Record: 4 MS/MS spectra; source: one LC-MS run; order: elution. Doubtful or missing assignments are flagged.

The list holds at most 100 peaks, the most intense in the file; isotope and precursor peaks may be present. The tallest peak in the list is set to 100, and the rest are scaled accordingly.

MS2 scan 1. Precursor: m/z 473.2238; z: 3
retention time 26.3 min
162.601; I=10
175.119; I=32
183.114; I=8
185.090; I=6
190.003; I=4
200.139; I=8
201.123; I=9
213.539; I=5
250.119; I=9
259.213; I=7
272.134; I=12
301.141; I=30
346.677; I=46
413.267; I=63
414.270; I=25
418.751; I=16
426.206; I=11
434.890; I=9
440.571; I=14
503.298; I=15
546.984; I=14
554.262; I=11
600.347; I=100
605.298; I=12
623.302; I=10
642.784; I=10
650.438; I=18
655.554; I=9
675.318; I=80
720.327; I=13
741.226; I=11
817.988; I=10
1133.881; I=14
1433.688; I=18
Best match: DRPGQS(+79.97)PPSLQR
Certainty: 95%
Calculated mass: 1416.6511 Da
Backbone bonds with an ion: 6 of 11
Labelled peaks: 175.119 -> y1; 272.134 -> b2; 426.206 -> b4; 440.571 -> prec-H3PO4^3; 503.298 -> y4; 554.262 -> b5; 600.347 -> y5; 623.302 -> b6-H3PO4

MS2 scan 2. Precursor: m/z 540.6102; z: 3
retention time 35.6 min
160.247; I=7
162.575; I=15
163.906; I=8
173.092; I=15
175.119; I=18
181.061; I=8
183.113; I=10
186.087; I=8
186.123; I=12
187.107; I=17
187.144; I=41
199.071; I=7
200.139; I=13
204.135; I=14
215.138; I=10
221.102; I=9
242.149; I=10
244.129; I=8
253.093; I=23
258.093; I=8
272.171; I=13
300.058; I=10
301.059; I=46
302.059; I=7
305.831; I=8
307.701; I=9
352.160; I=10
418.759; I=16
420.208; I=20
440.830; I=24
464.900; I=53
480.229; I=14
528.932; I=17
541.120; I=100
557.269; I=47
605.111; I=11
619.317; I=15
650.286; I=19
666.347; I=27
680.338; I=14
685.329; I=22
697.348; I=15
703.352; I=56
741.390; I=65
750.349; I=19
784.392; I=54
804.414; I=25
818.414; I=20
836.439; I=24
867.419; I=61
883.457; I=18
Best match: NLHDVASVVQHSEGK
Certainty: 95%
Calculated mass: 1618.8063 Da
Backbone bonds with an ion: 8 of 14
Labelled peaks: 186.123 -> y2-H2O; 187.107 -> y2-NH3; 200.139 -> a2; 204.135 -> y2; 352.160 -> internal-HDV; 420.208 -> y4; 464.900 -> y13^3; 480.229 -> b4; 557.269 -> y5; 619.317 -> y12-H2O^2; 685.329 -> y6; 784.392 -> y7; 818.414 -> b8-H2O; 836.439 -> b8; 883.457 -> y8

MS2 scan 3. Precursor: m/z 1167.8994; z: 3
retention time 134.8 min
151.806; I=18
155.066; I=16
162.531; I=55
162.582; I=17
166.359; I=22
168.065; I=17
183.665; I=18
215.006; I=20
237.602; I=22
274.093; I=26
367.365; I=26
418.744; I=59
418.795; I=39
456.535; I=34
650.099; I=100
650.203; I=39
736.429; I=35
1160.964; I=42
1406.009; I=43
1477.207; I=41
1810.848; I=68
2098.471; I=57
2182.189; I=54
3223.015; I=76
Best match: unassigned

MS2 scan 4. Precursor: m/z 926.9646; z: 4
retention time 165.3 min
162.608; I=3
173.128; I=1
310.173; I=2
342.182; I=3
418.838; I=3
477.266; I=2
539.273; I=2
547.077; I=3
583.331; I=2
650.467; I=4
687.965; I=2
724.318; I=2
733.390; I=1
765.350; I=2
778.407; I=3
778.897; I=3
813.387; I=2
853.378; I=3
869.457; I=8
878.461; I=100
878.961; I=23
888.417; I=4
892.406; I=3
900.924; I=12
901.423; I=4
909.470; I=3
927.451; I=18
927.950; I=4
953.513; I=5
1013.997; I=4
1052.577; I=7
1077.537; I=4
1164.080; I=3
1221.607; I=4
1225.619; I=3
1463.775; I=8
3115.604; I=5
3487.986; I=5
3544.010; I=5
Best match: MPIIQDALAVLTNTVIIPHSTWDVS(+79.97)PHQEDRK
Certainty: 90%
Calculated mass: 3703.8433 Da
Backbone bonds with an ion: 5 of 31
Labelled peaks: 342.182 -> b3; 539.273 -> y9-H3PO4^2; 583.331 -> b5; 900.924 -> y15-H3PO4^2; 901.423 -> y15-H3PO4^2+i; 909.470 -> y7; 953.513 -> b9; 1013.997 -> y17-H3PO4^2; 1052.577 -> b10; 1077.537 -> y9-H3PO4; 1221.607 -> y21-H3PO4^2; 1463.775 -> b14-H2O

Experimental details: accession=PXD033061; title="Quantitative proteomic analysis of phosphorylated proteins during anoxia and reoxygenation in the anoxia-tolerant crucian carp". Sample source (organism): Carassius carassius. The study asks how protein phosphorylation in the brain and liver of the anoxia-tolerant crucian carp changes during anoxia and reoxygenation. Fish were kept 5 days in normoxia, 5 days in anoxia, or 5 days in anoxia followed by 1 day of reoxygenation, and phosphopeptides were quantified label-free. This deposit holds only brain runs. Brain tissue lysed, acetone-precipitated, reduced, alkylated and trypsin-digested; phosphopeptides enriched on TiO2; nano-LC C18 50 cm, 180 min gradient; Q Exactive data-dependent top-10 HCD, label-free quantitation. Recorded for this sample: material: brain; extract: phosphopeptides (TiO2 enrichment). The protein sample was treated with trypsin for digestion. Instrument for these spectra: Q Exactive.